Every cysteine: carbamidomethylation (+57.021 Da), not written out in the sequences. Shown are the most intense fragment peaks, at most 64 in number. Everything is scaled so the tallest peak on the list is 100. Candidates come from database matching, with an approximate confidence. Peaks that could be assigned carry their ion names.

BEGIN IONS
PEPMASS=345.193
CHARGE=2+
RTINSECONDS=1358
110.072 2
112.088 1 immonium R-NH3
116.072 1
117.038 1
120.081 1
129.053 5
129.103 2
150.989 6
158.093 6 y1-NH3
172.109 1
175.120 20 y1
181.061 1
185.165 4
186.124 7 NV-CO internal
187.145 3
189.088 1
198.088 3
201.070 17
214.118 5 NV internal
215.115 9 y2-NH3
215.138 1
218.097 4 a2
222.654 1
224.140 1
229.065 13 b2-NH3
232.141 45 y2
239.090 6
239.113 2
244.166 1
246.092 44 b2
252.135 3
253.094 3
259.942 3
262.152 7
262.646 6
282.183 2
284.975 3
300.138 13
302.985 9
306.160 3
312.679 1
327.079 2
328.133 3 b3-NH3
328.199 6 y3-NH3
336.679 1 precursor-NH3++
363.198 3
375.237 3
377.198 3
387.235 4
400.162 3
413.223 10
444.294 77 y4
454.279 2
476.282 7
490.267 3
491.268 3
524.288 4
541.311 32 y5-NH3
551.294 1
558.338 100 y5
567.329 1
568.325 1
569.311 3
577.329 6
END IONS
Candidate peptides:
* MNVIGR: 45%
* MNVLGR: 45%
These differ only by I and L, which have the same mass.
Neutral mass: 688.371 Da

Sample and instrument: The sample was obtained from Homo sapiens. The peptides result from digestion with trypsin. The technique used to fragment the peptides was HCD.